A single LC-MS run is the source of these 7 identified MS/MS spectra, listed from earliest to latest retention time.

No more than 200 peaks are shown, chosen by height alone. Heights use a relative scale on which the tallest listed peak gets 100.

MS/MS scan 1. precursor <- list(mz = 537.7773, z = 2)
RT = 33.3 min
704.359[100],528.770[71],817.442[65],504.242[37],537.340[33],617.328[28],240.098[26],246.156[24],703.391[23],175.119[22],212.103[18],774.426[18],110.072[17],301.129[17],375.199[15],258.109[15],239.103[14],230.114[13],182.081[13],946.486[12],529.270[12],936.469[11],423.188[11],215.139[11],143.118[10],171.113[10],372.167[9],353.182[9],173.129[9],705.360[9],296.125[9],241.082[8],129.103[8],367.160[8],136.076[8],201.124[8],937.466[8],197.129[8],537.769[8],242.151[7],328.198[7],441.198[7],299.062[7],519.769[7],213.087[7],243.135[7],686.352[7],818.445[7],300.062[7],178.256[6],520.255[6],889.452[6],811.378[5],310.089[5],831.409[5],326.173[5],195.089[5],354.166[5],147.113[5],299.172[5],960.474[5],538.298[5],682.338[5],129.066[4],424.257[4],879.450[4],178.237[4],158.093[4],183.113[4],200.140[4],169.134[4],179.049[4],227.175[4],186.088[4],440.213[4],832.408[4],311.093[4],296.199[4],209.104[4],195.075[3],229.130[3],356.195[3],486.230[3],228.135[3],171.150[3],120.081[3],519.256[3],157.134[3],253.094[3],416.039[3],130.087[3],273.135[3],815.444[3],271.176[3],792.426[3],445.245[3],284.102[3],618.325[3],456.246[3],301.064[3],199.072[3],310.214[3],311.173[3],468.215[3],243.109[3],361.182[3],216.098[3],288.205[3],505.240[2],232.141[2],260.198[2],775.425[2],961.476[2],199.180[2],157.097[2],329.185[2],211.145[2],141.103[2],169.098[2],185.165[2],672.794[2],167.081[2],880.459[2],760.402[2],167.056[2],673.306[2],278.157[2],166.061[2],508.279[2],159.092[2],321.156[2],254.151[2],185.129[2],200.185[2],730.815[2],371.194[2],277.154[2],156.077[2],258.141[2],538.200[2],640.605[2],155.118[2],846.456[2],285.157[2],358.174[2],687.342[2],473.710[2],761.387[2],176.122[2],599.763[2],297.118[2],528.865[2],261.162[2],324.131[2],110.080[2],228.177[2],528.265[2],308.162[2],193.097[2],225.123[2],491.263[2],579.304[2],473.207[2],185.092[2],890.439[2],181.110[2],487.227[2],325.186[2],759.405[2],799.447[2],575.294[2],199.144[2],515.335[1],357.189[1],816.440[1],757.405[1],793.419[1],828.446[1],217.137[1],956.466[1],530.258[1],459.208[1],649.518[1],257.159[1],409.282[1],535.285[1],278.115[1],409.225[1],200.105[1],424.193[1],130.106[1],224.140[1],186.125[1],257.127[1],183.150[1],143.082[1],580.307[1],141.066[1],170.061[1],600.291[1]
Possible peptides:
1. QEISLEEAR (prob. 99%)
Peak assignments:
m/z 158.093: y1-NH3
m/z 173.129: int(IS-CO)
m/z 175.119: y1
m/z 176.122: y1 13C
m/z 183.113: int(IS-H2O)
m/z 201.124: int(IS)
m/z 215.139: int(EI-CO)
m/z 225.123: int(EI-H2O)
m/z 229.130: y2-NH3
m/z 230.114: a2
m/z 240.098: b2-H2O
m/z 241.082: b2-NH3
m/z 243.135: int(EI)
m/z 246.156: y2
m/z 258.109: b2
m/z 353.182: b3-H2O
m/z 354.166: b3-NH3
m/z 357.189: y3-H2O
m/z 358.174: y3-NH3
m/z 371.194: b3
m/z 375.199: y3
m/z 409.225: y7 2+
m/z 440.213: b4-H2O
m/z 441.198: b4-NH3
m/z 459.208: int(SLEE)
m/z 486.230: y4-H2O
m/z 504.242: y4
m/z 528.770: parent-H2O 2+
m/z 529.270: parent-H2O 2+ 13C
m/z 617.328: y5
m/z 682.338: b6-H2O
m/z 686.352: y6-H2O
m/z 704.359: y6
m/z 705.360: y6 13C
m/z 811.378: b7-H2O
m/z 817.442: y7
m/z 818.445: y7 13C
m/z 946.486: y8

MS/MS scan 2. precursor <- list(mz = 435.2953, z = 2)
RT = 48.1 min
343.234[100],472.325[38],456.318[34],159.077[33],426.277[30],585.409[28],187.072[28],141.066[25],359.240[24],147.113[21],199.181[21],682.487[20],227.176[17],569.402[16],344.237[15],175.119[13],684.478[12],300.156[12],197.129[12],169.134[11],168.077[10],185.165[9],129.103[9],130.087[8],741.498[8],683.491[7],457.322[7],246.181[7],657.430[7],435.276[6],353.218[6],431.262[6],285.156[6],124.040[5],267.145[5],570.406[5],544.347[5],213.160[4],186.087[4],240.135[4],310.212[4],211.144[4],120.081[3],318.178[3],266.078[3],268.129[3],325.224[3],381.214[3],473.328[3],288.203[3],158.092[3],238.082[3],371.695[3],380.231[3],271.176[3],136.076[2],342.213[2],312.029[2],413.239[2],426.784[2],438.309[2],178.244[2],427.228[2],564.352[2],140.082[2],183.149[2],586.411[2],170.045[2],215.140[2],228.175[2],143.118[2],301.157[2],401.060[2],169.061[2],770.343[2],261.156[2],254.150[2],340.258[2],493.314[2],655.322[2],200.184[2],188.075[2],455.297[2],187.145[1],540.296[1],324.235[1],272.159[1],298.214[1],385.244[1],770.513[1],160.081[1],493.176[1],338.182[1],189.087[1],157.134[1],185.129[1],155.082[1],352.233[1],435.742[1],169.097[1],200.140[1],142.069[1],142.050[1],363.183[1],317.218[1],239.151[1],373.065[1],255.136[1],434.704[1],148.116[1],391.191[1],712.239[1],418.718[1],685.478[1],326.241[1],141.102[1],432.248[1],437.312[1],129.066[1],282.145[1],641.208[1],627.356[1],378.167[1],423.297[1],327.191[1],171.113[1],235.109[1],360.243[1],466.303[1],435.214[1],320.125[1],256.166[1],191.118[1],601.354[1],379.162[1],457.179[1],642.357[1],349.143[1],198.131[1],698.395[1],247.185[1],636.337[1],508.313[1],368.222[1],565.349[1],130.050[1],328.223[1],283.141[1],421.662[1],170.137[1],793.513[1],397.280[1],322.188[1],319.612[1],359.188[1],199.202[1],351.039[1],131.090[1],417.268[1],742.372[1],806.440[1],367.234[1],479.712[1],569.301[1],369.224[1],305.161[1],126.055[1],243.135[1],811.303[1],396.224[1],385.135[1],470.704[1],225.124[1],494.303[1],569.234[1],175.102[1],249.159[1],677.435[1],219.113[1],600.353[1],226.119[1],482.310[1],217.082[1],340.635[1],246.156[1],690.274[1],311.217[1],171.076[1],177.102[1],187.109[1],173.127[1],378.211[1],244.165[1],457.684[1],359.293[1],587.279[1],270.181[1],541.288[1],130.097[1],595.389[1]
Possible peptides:
1. VLIIIGNK (prob. 90%)
Peak assignments:
m/z 129.103: y1-H2O
m/z 130.087: y1-NH3
m/z 131.090: y1-NH3 13C
m/z 147.113: y1
m/z 148.116: y1 13C
m/z 185.165: a2
m/z 213.160: b2
m/z 261.156: y2
m/z 318.178: y3
m/z 326.241: b3
m/z 431.262: y4
m/z 544.347: y5
m/z 657.430: y6
m/z 770.513: y7
Probable co-eluting peptide: QGVIIALR/2 at m/z 435.28, with y1 175.119, b2 186.087, b3 285.156, y2 288.203, y3 359.240, y4 472.325, y5 585.409, y6 684.478, y7 741.498

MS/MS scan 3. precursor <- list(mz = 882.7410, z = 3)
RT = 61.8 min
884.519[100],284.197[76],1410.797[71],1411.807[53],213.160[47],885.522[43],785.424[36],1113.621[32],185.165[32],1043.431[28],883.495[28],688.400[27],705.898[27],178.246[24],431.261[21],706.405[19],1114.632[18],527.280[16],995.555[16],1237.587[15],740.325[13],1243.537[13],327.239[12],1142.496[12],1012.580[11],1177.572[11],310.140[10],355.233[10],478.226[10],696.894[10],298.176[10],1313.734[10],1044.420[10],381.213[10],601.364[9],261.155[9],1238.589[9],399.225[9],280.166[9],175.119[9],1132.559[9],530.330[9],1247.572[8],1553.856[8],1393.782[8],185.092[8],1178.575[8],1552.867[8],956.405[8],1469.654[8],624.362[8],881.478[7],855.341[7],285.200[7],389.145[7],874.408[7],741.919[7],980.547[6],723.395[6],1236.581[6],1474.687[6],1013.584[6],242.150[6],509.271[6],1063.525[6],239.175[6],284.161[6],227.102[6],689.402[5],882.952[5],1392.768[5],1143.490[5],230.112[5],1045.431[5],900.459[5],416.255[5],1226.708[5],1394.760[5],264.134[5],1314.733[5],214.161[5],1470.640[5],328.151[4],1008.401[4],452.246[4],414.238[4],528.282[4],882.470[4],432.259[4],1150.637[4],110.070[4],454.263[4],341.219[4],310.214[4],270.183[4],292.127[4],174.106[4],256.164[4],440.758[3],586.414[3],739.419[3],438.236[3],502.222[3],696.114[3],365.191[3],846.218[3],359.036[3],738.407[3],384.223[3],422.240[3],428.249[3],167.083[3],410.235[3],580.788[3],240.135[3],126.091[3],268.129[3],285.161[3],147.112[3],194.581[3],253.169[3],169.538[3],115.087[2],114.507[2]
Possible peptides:
1. AGVHPIM[Oxidation]INNNPETVSTDFDTSDR (prob. 90%)
Peak assignments:
m/z 110.070: immonium H
m/z 175.119: y1
m/z 365.191: b4
m/z 478.226: y4
m/z 580.788: b11-NH3 2+
m/z 740.325: y6
m/z 855.341: y7
m/z 956.405: y8
m/z 1043.431: y9
m/z 1063.525: b10
m/z 1142.496: y10
m/z 1143.490: y10 13C
m/z 1177.572: b11
m/z 1178.575: b11 13C
m/z 1243.537: y11
m/z 1469.654: y13

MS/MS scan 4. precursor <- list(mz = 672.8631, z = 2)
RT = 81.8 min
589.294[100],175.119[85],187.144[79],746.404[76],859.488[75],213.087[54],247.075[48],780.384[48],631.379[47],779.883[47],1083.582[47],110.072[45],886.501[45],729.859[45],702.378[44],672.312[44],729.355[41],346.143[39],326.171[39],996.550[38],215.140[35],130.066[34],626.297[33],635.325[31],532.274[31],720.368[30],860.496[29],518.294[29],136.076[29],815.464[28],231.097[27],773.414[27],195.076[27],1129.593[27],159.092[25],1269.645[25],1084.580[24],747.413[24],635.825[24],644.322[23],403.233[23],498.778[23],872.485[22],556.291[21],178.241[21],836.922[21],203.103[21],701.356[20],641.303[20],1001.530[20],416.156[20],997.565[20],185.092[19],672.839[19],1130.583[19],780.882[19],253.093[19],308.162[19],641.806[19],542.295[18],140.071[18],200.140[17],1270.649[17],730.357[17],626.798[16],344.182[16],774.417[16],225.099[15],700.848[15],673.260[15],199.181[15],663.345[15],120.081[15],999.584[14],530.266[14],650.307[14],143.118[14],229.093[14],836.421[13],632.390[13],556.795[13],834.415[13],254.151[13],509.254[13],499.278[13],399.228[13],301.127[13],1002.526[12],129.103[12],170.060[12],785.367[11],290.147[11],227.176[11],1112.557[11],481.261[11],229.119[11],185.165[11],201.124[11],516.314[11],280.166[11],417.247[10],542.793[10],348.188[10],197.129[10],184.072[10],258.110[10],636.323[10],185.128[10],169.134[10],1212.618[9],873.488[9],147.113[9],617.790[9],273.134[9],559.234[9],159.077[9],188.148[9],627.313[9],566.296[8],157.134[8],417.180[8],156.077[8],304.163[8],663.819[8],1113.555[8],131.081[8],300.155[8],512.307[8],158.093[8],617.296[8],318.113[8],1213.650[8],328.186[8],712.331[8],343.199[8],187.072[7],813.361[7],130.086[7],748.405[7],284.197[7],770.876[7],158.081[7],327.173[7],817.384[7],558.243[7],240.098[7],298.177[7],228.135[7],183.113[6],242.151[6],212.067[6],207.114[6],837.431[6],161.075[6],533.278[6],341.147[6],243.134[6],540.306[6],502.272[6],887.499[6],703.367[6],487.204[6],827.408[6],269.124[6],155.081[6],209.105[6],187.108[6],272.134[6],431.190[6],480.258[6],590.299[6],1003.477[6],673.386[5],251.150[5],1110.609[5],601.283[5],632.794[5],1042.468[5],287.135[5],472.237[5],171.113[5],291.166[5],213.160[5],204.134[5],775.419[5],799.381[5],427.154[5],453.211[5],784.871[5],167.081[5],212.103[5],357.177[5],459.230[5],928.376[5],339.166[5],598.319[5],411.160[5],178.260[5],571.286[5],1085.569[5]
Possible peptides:
1. MDVIALIGPSGSGK (prob. 99%)
Peak assignments:
m/z 129.103: y1-H2O
m/z 130.086: y1-NH3
m/z 147.113: y1
m/z 187.108: y2-NH3
m/z 204.134: y2
m/z 247.075: b2
m/z 291.166: y3
m/z 346.143: b3
m/z 348.188: y4
m/z 399.228: y9-H2O 2+
m/z 459.230: b4
m/z 502.272: a5
m/z 530.266: b5
m/z 532.274: y6
m/z 533.278: y6 13C
m/z 571.286: y7-H2O
m/z 589.294: y7
m/z 590.299: y7 13C
m/z 702.378: y8
m/z 815.464: y9
m/z 886.501: y10
m/z 887.499: y10 13C
m/z 999.584: y11
Probable co-eluting peptide: ETILTGMGESHLDITLER/3 at m/z 672.34, with y1 175.119, b2 231.097, y2 304.163, b3 344.182, y3 417.247, y4 518.294, y5 631.379, y6 746.404, y7 859.488, y8 996.550, y9 1083.582, y10 1212.618, y11 1269.645

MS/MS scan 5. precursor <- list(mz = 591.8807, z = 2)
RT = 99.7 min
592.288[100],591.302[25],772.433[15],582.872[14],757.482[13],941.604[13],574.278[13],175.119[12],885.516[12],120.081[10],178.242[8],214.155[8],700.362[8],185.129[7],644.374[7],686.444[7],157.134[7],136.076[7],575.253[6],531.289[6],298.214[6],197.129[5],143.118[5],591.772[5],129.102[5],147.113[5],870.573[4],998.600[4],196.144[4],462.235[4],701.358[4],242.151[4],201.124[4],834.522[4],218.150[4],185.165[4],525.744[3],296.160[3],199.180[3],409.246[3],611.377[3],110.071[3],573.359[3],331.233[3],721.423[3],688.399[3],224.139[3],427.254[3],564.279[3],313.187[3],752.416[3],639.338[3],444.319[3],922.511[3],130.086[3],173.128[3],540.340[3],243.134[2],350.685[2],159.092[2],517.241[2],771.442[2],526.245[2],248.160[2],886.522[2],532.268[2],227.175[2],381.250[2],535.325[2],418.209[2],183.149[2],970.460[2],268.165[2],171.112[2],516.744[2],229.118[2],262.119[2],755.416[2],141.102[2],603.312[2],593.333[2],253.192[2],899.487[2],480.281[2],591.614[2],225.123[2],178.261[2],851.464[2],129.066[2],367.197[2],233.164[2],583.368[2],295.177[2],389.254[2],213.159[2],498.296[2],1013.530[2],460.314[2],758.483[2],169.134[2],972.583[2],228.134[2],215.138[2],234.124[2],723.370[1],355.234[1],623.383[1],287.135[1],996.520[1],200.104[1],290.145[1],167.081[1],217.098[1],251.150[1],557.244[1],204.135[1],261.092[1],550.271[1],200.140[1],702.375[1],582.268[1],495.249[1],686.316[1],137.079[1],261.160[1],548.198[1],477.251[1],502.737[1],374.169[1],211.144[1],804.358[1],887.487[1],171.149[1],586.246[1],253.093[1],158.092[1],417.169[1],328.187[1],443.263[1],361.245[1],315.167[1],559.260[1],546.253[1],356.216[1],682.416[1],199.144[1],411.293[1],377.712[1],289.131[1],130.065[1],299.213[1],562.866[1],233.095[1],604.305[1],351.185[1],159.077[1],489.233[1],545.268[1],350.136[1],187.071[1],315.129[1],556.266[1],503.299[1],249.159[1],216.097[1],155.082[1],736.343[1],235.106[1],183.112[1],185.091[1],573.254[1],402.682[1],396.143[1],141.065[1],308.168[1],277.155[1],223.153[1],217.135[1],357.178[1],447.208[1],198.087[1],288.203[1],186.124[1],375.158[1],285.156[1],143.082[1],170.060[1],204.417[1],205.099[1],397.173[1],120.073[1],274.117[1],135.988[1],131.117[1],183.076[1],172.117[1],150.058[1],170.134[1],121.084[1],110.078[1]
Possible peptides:
1. QLALALELLAK (prob. 90%)
Peak assignments:
m/z 129.102: y1-H2O
m/z 130.086: y1-NH3
m/z 147.113: y1
m/z 200.140: y2-H2O
m/z 201.124: y2-NH3
m/z 214.155: a2
m/z 218.150: y2
m/z 224.139: b2-H2O
m/z 225.123: b2-NH3
m/z 242.151: b2
m/z 295.177: b3-H2O
m/z 296.160: b3-NH3
m/z 298.214: int(LAL)
m/z 313.187: b3
m/z 331.233: y3
m/z 356.216: int(LEL)
m/z 409.246: b4-NH3
m/z 427.254: int(LALE)
m/z 444.319: y4
m/z 480.281: b5-NH3
m/z 573.359: y5
m/z 582.872: parent-H2O 2+
m/z 583.368: parent-H2O 2+ 13C
m/z 686.444: y6
m/z 721.423: b7-H2O
m/z 757.482: y7
m/z 758.483: y7 13C
m/z 870.573: y8
m/z 941.604: y9

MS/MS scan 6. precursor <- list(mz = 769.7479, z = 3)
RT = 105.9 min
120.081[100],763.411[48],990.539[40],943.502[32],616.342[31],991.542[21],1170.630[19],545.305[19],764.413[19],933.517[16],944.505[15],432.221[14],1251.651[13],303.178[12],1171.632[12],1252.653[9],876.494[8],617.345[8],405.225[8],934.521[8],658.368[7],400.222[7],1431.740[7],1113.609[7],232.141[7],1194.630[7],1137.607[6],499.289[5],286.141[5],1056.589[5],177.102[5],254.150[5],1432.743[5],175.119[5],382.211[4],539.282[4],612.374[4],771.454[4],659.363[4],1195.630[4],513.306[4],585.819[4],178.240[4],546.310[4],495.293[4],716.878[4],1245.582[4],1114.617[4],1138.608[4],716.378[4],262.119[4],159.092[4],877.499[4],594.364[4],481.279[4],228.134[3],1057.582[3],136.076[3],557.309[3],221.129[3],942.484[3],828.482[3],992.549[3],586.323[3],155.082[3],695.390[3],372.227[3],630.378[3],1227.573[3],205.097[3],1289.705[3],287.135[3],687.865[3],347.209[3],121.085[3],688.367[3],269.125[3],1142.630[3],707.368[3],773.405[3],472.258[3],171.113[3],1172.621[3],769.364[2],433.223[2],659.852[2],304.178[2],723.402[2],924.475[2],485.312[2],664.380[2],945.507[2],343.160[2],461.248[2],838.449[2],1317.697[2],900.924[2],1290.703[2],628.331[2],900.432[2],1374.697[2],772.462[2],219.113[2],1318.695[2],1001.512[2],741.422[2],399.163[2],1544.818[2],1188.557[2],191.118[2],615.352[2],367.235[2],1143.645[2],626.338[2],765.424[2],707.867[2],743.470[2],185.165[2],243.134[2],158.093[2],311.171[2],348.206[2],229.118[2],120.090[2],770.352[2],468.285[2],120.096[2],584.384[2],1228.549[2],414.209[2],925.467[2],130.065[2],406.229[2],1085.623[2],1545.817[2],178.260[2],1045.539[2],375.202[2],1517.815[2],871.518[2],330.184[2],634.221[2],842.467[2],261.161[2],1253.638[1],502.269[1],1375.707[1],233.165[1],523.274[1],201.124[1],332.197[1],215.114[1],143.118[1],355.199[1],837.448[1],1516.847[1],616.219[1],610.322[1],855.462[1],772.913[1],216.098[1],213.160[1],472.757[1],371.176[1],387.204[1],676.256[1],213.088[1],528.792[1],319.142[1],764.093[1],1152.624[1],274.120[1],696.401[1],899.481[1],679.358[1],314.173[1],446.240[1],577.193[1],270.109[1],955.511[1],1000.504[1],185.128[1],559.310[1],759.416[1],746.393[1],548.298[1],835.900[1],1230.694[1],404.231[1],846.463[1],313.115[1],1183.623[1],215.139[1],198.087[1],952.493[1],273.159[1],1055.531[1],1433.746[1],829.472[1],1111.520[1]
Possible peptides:
1. TFRPGVLGDLGGFGGLFALEAGR (prob. 99%)
Peak assignments:
m/z 120.081: immonium F
m/z 121.085: immonium F 13C
m/z 143.118: int(LG-CO)
m/z 155.082: int(PG)
m/z 158.093: y1-NH3
m/z 171.113: int(LG)
m/z 175.119: y1
m/z 177.102: int(GF-CO)
m/z 185.128: int(AL)
m/z 185.165: int(VL-CO)
m/z 191.118: int(FA-CO)
m/z 201.124: int(DL-CO)
m/z 205.097: int(GF)
m/z 213.160: int(VL)
m/z 215.114: y2-NH3
m/z 215.139: int(LE-CO)
m/z 219.113: int(FA)
m/z 221.129: a2
m/z 228.134: int(LGG)
m/z 229.118: int(DL)
m/z 232.141: y2
m/z 233.165: int(LF-CO)
m/z 243.134: int(LE)
m/z 254.150: int(PGV)
m/z 261.161: int(LF)
m/z 262.119: int(GGF)
m/z 273.159: y5 2+
m/z 286.141: int(LGD)
m/z 303.178: y3
m/z 304.178: int(FR)
m/z 314.173: int(ALE)
m/z 319.142: int(GGFG)
m/z 332.197: int(LFA)
m/z 343.160: int(GDLG)
m/z 367.235: int(PGVL)
m/z 375.202: int(LGGF)
m/z 382.211: y7 2+
m/z 405.225: b3
m/z 406.229: b3 13C
m/z 414.209: y4-H2O
m/z 432.221: y4
m/z 433.223: y4 13C
m/z 472.258: b9 2+
m/z 472.757: b9 2+ 13C
m/z 528.792: b10 2+
m/z 539.282: int(PGVLGD)
m/z 545.305: y5
m/z 546.310: y5 13C
m/z 548.298: b11-H2O 2+
m/z 557.309: b11 2+
m/z 585.819: b12 2+
m/z 586.323: b12 2+ 13C
m/z 616.342: y6
m/z 617.345: y6 13C
m/z 630.378: a6
m/z 658.368: b6
m/z 687.865: b14 2+
m/z 688.367: b14 2+ 13C
m/z 707.368: b15-H2O 2+
m/z 707.867: b15-H2O 2+ 13C
m/z 716.378: b15 2+
m/z 716.878: b15 2+ 13C
m/z 763.411: y7
m/z 764.413: y7 13C
m/z 771.454: b7
m/z 772.462: b7 13C
m/z 772.913: b16 2+
m/z 828.482: b8
m/z 837.448: b17-H2O 2+
m/z 876.494: y8
m/z 877.499: y8 13C
m/z 933.517: y9
m/z 934.521: y9 13C
m/z 943.502: b9
m/z 944.505: b9 13C
m/z 945.507: b9 13C2
m/z 990.539: y10
m/z 991.542: y10 13C
m/z 992.549: y10 13C2
m/z 1056.589: b10
m/z 1113.609: b11
m/z 1114.617: b11 13C
m/z 1137.607: y11
m/z 1138.608: y11 13C
m/z 1142.630: a12
m/z 1152.624: b12-H2O
m/z 1170.630: b12
m/z 1171.632: b12 13C
m/z 1194.630: y12
m/z 1195.630: y12 13C
m/z 1251.651: y13
m/z 1252.653: y13 13C
m/z 1289.705: a13
m/z 1290.703: a13 13C
m/z 1317.697: b13
m/z 1318.695: b13 13C
m/z 1431.740: b15
m/z 1432.743: b15 13C
m/z 1433.746: b15 13C2
m/z 1544.818: b16
m/z 1545.817: b16 13C

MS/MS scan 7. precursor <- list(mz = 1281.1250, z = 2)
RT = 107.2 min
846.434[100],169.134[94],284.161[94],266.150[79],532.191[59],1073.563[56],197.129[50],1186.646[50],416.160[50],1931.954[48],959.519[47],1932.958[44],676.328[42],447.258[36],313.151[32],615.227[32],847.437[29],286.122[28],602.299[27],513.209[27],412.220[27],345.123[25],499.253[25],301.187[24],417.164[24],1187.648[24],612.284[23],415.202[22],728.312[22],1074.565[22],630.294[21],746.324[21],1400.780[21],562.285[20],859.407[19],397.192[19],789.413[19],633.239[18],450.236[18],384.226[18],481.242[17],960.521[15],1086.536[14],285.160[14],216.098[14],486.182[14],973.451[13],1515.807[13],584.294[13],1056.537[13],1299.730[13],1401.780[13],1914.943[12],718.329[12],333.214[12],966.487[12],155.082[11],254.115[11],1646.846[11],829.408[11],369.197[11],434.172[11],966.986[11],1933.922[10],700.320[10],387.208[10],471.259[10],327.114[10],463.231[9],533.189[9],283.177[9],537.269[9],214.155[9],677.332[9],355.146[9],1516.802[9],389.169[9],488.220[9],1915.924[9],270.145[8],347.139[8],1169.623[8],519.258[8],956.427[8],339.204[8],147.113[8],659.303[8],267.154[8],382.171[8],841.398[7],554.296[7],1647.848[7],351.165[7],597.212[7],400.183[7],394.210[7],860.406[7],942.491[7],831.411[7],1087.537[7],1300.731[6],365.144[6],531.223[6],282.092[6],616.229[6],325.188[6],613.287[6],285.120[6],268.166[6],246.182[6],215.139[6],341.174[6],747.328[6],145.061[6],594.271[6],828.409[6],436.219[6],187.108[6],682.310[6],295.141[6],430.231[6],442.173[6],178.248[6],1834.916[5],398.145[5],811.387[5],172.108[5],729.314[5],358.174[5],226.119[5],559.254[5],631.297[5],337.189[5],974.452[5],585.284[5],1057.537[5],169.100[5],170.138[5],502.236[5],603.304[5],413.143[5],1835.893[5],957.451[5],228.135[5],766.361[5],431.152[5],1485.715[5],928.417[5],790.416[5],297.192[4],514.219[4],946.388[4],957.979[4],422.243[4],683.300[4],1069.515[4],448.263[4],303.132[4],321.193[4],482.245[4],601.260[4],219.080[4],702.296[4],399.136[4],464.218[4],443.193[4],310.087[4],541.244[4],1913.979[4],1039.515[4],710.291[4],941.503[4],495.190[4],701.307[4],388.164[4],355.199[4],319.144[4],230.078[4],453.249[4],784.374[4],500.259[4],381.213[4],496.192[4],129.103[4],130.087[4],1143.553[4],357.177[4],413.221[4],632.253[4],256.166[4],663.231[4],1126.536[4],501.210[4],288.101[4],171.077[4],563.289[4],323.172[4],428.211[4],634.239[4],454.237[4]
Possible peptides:
1. SGAPVSMPGMMDTILNLGLNDNSVK (prob. 99%)
Peak assignments:
m/z 129.103: y1-H2O
m/z 130.087: y1-NH3
m/z 145.061: b2
m/z 147.113: y1
m/z 216.098: b3
m/z 226.119: int(GAP)
m/z 246.182: y2
m/z 266.150: int(PVS-H2O)
m/z 267.154: int(PVS-H2O) 13C
m/z 268.166: int(APV)
m/z 284.161: int(PVS)
m/z 286.122: int(MPG)
m/z 295.141: b4-H2O
m/z 313.151: b4
m/z 325.188: int(GAPV)
m/z 333.214: y3
m/z 355.199: int(APVS)
m/z 384.226: a5
m/z 394.210: b5-H2O
m/z 400.183: int(GLND)
m/z 412.220: b5
m/z 413.221: b5 13C
m/z 415.202: int(PVSM)
m/z 417.164: int(MPGM)
m/z 430.231: y4-NH3
m/z 431.152: int(NDNS)
m/z 447.258: y4
m/z 448.263: y4 13C
m/z 471.259: a6
m/z 481.242: b6-H2O
m/z 482.245: b6-H2O 13C
m/z 499.253: b6
m/z 500.259: b6 13C
m/z 532.191: int(PGMMD)
m/z 533.189: int(PGMMD) 13C
m/z 562.285: y5
m/z 563.289: y5 13C
m/z 602.299: a7
m/z 603.304: a7 13C
m/z 612.284: b7-H2O
m/z 613.287: b7-H2O 13C
m/z 630.294: b7
m/z 631.297: b7 13C
m/z 633.239: int(PGMMDT)
m/z 634.239: int(PGMMDT) 13C
m/z 659.303: y6-NH3
m/z 676.328: y6
m/z 677.332: y6 13C
m/z 766.361: b9-H2O
m/z 784.374: b9
m/z 789.413: y7
m/z 790.416: y7 13C
m/z 829.408: y8-NH3
m/z 846.434: y8
m/z 847.437: y8 13C
m/z 941.503: y9-H2O
m/z 942.491: y9-NH3
m/z 957.979: y18-NH3 2+
m/z 959.519: y9
m/z 960.521: y9 13C
m/z 966.487: y18 2+
m/z 966.986: y18 2+ 13C
m/z 1056.537: y10-NH3
m/z 1057.537: y10-NH3 13C
m/z 1073.563: y10
m/z 1074.565: y10 13C
m/z 1169.623: y11-NH3
m/z 1186.646: y11
m/z 1187.648: y11 13C
m/z 1299.730: y12
m/z 1300.731: y12 13C
m/z 1400.780: y13
m/z 1401.780: y13 13C
m/z 1515.807: y14
m/z 1516.802: y14 13C
m/z 1646.846: y15
m/z 1647.848: y15 13C
m/z 1834.916: y17
m/z 1914.943: y18-NH3
m/z 1931.954: y18
m/z 1932.958: y18 13C

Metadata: The biological source of the sample is Moorella thermoacetica ATCC 39073. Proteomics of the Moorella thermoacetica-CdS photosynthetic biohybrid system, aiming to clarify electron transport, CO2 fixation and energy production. The sample: strain: ATCC 39073. The proteins had been digested by trypsin. Fragmentation: HCD; instrument: Orbitrap Fusion Lumos.